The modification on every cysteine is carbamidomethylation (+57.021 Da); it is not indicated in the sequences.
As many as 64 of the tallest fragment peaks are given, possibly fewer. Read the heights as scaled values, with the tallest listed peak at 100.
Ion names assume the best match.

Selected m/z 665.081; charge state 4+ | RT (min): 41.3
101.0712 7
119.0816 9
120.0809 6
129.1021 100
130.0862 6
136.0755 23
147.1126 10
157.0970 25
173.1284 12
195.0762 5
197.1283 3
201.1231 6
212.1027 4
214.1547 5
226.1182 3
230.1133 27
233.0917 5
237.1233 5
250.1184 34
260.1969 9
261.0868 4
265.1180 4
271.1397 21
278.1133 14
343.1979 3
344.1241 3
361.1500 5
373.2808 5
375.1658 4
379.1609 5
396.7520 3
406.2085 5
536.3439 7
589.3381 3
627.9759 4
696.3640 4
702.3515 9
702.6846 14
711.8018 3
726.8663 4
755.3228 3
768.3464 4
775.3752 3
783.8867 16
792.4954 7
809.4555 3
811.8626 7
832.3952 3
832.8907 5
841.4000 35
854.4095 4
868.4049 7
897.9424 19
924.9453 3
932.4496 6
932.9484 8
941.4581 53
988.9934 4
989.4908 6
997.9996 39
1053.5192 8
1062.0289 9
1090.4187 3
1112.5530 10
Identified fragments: imm(Q) at 101.0712, a2 at 129.1021, y1-NH3 at 130.0862, imm(Y) at 136.0755, y1 at 147.1126, b2 at 157.0970, LS-CO internal at 173.1284, LS internal at 201.1231, TQ-H2O internal at 212.1027, TQ internal at 230.1133, YT-CO internal at 237.1233, NY-CO internal at 250.1184, y2 at 260.1969, YT internal at 265.1180, b3 at 271.1397, NY internal at 278.1133, TQL internal at 343.1979, NYT-H2O internal at 361.1500, y3 at 373.2808, NYT internal at 379.1609, y7^2+ at 396.7520, y4 at 536.3439, y10^2+ at 589.3381, y16^3+ at 627.9759, y12^2+ at 726.8663, y13-NH3^2+ at 775.3752, y13^2+ at 783.8867, y7 at 792.4954, y14-H2O^2+ at 832.3952, y14-NH3^2+ at 832.8907, y14^2+ at 841.4000, y15^2+ at 897.9424, y16-H2O^2+ at 932.4496, y16-NH3^2+ at 932.9484, y16^2+ at 941.4581, y17-H2O^2+ at 988.9934, y17-NH3^2+ at 989.4908, y17^2+ at 997.9996, y18-NH3^2+ at 1053.5192, y18^2+ at 1062.0289, y19^2+ at 1112.5530
Leading candidate: GVNYTQLSIDNCDRNDAGKYILK
ID confidence: secure
Bond coverage: 16 of 22; Species: Homo sapiens; Observed mass: 2656.295 Da; Residues whose order the peaks leave open: G1-V2, C12-D13, R14-D16, A17-K19

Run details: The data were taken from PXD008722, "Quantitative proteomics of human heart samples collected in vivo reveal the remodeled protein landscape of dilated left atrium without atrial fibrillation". Sampled organism(s): Homo sapiens. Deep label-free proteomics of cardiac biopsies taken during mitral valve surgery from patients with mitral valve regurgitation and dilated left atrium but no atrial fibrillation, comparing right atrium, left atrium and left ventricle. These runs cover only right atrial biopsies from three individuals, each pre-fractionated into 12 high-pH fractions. Sample details: material: right atrium biopsy; clinical group: mitral valve regurgitation; fraction: 9. The peptides result from digestion with trypsin. Acquisition details: instrument Q Exactive, fragmentation HCD.